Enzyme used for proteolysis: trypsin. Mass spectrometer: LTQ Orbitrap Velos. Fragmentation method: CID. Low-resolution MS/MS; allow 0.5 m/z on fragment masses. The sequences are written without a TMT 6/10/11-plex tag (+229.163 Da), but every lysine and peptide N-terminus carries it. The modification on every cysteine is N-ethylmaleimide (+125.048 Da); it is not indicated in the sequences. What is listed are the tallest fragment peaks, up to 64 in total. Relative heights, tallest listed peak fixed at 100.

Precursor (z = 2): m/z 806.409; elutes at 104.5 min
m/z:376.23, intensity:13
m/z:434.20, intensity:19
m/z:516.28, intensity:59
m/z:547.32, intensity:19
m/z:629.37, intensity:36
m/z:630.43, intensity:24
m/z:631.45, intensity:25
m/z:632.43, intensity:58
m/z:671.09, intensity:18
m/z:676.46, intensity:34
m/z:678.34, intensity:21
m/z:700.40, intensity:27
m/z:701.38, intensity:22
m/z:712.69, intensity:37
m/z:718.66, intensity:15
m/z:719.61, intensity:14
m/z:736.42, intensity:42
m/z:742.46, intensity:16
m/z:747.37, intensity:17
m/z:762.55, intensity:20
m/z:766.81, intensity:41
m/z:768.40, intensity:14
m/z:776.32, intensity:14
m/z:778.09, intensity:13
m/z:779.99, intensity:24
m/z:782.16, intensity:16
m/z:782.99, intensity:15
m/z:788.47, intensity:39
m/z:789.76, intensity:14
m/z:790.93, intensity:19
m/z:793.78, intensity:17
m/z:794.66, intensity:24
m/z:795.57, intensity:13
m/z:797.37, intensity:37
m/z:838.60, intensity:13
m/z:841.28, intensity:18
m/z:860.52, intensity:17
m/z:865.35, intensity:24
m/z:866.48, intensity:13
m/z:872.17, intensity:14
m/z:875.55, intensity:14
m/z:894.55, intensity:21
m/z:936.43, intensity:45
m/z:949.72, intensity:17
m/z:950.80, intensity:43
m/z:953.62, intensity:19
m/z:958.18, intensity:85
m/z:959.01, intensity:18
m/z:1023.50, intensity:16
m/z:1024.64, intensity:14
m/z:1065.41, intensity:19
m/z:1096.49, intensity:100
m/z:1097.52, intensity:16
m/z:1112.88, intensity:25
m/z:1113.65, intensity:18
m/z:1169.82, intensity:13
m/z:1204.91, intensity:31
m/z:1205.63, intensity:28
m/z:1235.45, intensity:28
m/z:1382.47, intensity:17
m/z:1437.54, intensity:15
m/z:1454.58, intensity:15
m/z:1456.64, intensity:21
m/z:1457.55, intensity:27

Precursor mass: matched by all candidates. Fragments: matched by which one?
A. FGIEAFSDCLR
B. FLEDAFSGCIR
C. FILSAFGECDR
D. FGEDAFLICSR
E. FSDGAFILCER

Choice A (FGIEAFSDCLR).

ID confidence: 99%
Peak identities:
516.28	y3+
631.45	y4+
865.35	y6+
936.43	y7+
1065.41	y8+
1235.45	y10+
434.20	b2+
547.32	b3+
676.46	b4+
747.37	b5+
894.55	b6+
1096.49	b8+
1437.54	b10+
700.40	y5-H2O+
797.37	parent-H2O++
866.48	y6+ isotope
1097.52	b8+ isotope